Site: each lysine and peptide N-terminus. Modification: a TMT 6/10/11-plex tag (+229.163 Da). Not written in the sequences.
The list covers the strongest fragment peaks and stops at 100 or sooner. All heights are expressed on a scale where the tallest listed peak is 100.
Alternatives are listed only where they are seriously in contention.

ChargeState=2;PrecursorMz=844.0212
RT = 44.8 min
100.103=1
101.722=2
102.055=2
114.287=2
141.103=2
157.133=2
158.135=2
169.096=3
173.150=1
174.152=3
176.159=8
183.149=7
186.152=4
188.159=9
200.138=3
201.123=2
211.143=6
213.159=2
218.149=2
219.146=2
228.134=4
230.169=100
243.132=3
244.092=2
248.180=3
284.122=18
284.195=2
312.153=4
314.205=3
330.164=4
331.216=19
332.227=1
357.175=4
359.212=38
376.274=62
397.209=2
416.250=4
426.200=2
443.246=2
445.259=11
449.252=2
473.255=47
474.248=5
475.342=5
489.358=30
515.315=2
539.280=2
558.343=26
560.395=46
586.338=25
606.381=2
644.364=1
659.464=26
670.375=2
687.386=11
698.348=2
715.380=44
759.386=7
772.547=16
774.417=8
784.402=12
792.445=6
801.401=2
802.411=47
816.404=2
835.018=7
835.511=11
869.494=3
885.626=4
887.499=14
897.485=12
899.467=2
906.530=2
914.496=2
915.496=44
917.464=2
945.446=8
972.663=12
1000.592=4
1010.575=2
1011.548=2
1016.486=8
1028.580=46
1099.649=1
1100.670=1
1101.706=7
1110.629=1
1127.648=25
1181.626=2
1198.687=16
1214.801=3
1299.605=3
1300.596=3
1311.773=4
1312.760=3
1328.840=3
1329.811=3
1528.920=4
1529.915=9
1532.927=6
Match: ENLESLLVALK (highly likely, 90%)
Mods: only the fixed ones | Monoisotopic mass: 1686.0333 Da | Precursor mass error: -3.2 ppm | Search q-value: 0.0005 | Precursor neutral mass: 1686.028 Da | Order not shown by the fragments: none
Identified fragments: immonium E 102.055; NL-CO internal 200.138; SL internal 201.123; LV internal 213.159; NL internal 228.134; whole tag 230.169; LE internal 243.132; LVA internal 284.195; LES-H2O internal 312.153; SLL internal 314.205; LES internal 330.164; a1 331.216; NLE internal 357.175; b1 359.212; y1 376.274; LESL internal 443.246; a2 445.259; b2 473.255; y2 489.358; a3 558.343; y3 560.395; b3 586.338; y4 659.464; a4 687.386; b4-NH3 698.348; b4 715.380; y5 772.547; a5 774.417; b5-H2O 784.402; b5 802.411; p-H2O(2+) 835.018; p-NH3(2+) 835.511; y6 885.626; a6 887.499; b6-H2O 897.485; b6 915.496; y7 972.663; b7-H2O 1010.575; b7-NH3 1011.548; b7 1028.580; a8 1099.649; y8 1101.706; b8-NH3 1110.629; b8 1127.648; b9 1198.687; b10 1311.773; y10 1328.840

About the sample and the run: TMT-labelled peptides; LC-MS/MS with Top10 HCD, isolation window 2, stepped collision energy 45, 60 min gradient. Proteins were proteolysed with trypsin. The fragmentation method was HCD.